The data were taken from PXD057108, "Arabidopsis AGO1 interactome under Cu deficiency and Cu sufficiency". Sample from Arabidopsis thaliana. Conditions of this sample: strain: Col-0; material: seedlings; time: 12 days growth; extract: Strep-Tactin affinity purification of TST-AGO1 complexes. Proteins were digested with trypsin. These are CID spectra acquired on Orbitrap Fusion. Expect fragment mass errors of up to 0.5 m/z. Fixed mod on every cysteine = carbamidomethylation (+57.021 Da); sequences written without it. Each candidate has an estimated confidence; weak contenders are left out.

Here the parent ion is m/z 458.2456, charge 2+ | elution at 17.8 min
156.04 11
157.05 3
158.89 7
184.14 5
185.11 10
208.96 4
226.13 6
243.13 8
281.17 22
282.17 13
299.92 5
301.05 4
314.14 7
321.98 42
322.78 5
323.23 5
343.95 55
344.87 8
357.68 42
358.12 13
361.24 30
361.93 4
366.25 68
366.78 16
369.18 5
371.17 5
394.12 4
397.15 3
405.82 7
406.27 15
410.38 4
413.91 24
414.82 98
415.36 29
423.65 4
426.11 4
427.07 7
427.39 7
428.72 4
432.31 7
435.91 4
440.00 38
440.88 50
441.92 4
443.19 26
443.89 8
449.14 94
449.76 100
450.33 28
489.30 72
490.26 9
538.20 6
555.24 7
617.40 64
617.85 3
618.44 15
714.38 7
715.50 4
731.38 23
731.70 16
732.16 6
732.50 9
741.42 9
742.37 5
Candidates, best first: {"SPNKQWR": 0.99}
Chemical formula: C40H62N14O11; Monoisotopic mass: 914.4722 Da; Share of listed intensity explained: 43%; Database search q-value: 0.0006; Measured neutral mass: 914.477 Da
Ion assignments: 185.11 b2; 281.17 b3-H2O; 361.24 y2; 366.25 y5^2; 414.82 y6^2; 427.39 b4; 449.14 p-H2O^2; 489.30 y3; 490.26 y3 iso1; 538.20 b5-NH3; 555.24 b5; 617.40 y4; 714.38 y5-NH3; 715.50 y5-NH3 iso1; 731.38 y5; 741.42 b6; 742.37 b6 iso1